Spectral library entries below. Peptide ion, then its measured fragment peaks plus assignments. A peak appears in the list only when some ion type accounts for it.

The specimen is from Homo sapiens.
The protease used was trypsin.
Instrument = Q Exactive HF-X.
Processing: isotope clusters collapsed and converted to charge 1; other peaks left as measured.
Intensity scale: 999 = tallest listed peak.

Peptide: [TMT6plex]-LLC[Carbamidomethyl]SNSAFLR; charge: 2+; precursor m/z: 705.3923
112.087 56 Imm-R-17
120.081 335 Imm-F
133.043 68 Imm-C(cam)
157.109 21 y1-18
158.093 115 y1-17
175.119 578 y1
184.072 22 SN-18 internal
202.082 26 SN internal
230.171 902 intact tag
233.165 65 FL-28 internal
261.160 35 FL internal
271.177 112 y2-17
274.122 23 LC[Carbamidomethyl] internal
288.204 43 y2
306.144 21 SAF internal
315.260 298 a1
343.255 408 b1
362.114 31 C[Carbamidomethyl]SN internal
418.246 64 y3-17
428.344 31 a2
435.272 31 y3
456.339 181 b2
506.309 54 y4
588.376 34 a3
593.341 39 y5
616.370 144 b3
675.408 26 a4
690.356 39 y6-17
696.389 31 precursor-18^2+
703.402 71 b4
707.385 40 y6
794.419 96 y7
817.445 106 b5
876.482 52 a6
886.467 242 b6-18
904.478 259 b6
947.520 65 a7
954.449 167 y8
957.505 33 b7-18
958.493 23 b7-17
975.516 262 b7
1067.533 310 y9
1094.588 58 a8
1122.584 115 b8
1409.780 999 precursor
Estimated probability: 99%

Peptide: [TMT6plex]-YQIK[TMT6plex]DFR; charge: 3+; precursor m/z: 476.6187
112.087 50 Imm-R-17
120.081 175 Imm-F
136.076 111 Imm-Y
158.093 91 y1-17
175.119 340 y1
230.171 945 intact tag
305.161 102 y2-17
322.188 999 y2
365.240 39 a1
393.234 83 b1
521.293 151 b2
634.377 37 b3
714.436 35 QIK[TMT6plex]D internal
991.635 61 b4
1106.663 462 b5
1427.843 115 precursor
Estimated probability: 99%

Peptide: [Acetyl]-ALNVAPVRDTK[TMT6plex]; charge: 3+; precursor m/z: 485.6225
114.055 60 b1
227.140 305 b2
230.171 965 intact tag
341.183 141 b3
376.277 442 y1
477.325 221 y2
731.427 152 y4-17
748.453 62 y4
830.496 68 y5-17
847.524 58 y5
927.549 359 y6-17
944.575 819 y6
998.586 120 y7-17
1015.613 999 y7
1114.681 498 y8
1211.698 212 y9-17
1228.724 559 y9
1324.782 90 y10-17
1341.803 146 y10
Estimated probability: 99%

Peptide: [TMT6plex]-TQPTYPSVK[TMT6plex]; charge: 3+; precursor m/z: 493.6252
136.076 999 Imm-Y
157.098 141 PS-28 internal
167.082 65 PS-18 internal
185.093 129 PS internal
230.171 793 intact tag
265.121 84 TY internal
303.223 46 a1
331.219 271 b1
376.277 572 y1
431.283 130 a2
441.267 81 b2-18
459.278 978 b2
475.346 342 y2
556.331 47 b3
562.378 624 y3
629.384 161 a4
639.368 409 b4-18
657.379 353 b4
659.431 716 y4
792.448 123 a5
820.445 55 b5
Estimated probability: 99%

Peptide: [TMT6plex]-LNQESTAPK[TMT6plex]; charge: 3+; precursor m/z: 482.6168
101.071 56 Imm-Q
102.055 180 Imm-E
230.171 431 intact tag
237.168 247 y2^2+
315.260 63 a1
343.255 192 b1
376.277 414 y1
429.304 23 a2
457.298 304 b2
473.328 999 y2
544.367 67 y3
557.362 115 a3
568.331 51 b3-17
585.357 376 b3
686.405 62 a4
697.374 28 b4-17
714.400 167 b4
732.448 22 y5
773.438 14 a5
783.422 82 b5-18
801.432 57 b5
874.485 22 a6
884.471 71 b6-18
902.481 21 b6
Estimated probability: 99%

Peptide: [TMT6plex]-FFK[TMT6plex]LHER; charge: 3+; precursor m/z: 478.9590
102.055 49 Imm-E
110.072 662 Imm-H
112.087 90 Imm-R-17
120.081 170 Imm-F
158.093 90 y1-17
175.119 756 y1
230.171 999 intact tag
304.162 65 y2
349.244 65 a1
377.239 112 b1
424.195 72 y3-17
441.222 59 y3
524.310 52 b2
554.305 55 y4
853.572 141 a3
881.567 383 b3
966.656 288 a4
994.651 374 b4
1058.634 94 y6
1103.716 220 a5
1131.710 155 b5
1232.759 48 a6
1260.755 40 b6
1434.862 696 precursor
Estimated probability: 99%